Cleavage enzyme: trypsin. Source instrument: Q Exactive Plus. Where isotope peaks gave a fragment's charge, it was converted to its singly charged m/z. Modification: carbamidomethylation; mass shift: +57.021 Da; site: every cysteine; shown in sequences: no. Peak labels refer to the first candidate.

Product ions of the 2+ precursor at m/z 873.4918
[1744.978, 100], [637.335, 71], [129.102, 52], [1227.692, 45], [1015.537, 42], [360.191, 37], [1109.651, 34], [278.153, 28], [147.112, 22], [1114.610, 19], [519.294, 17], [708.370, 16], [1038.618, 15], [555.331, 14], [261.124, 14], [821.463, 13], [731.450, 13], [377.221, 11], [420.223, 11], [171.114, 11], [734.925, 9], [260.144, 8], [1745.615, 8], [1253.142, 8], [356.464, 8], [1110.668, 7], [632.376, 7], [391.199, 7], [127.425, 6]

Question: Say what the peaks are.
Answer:
147.112 y1 +K
278.153 y2 +M
377.221 y3 +V
637.335 y5 +PY
708.370 y6 +A
821.463 y7 +L
1015.537 y9 +GH
1114.610 y10 +V
1227.692 y11 +I
420.223 b4
519.294 b5 +V
632.376 b6 +I
731.450 b7 +V
1038.618 b10 +GHL
1109.651 b11 +A
555.331 b11^2+
734.925 b14^2+ +PYV
129.102 y1-H2O
260.144 y2-H2O
261.124 y2-NH3
360.191 y3-NH3
391.199 int. GSFV

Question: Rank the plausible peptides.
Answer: KGSFVIVGHLAPYVMK
ID confidence: very high
Other possibilities: -

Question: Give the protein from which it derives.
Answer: Putative adenylate kinase (NVIE_022570, A0A060HIW5), residues 72 to 87.